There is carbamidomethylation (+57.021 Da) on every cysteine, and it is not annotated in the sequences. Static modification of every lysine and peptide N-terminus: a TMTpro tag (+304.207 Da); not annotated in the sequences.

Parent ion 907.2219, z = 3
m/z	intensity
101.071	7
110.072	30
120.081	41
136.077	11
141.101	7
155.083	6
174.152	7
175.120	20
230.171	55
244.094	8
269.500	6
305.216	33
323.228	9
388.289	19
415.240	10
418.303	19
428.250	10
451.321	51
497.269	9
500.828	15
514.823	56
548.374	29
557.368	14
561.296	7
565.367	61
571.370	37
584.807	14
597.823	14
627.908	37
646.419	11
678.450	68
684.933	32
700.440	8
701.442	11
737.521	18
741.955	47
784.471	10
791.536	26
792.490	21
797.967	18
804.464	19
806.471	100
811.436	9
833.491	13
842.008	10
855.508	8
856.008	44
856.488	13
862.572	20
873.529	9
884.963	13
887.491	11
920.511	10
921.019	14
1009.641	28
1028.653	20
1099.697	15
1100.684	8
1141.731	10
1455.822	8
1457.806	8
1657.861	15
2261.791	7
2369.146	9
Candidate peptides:
- KYQILNNEVFAILNK	99%
Modified residues: only the fixed ones | Molecular formula: C108[13C]21H210N24[15N]6O32 | Calculated monoisotopic mass: 2718.6254 Da | Mass error: +6.8 ppm | Explained intensity: 58%
Peak assignments: [(101.07, "Q immonium"), (120.08, "F immonium"), (136.08, "Y immonium"), (244.09, "NE internal"), (305.22, "intact tag"), (451.32, "y1"), (514.82, "b3++"), (565.37, "y2"), (571.37, "b4++"), (627.91, "b5++"), (678.45, "y3"), (684.93, "b6++"), (737.52, "b1"), (741.96, "b7++"), (791.54, "y4"), (797.97, "b8-NH3++"), (806.47, "b8++"), (856.01, "b9++"), (862.57, "y5"), (1009.64, "y6"), (1028.65, "b3"), (1141.73, "b4")]

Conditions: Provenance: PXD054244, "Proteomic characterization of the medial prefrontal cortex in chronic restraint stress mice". Species sampled: Mus musculus. Recorded for this sample: material: medial prefrontal cortex. The enzyme used for digestion was trypsin. The data come from Orbitrap Fusion Lumos.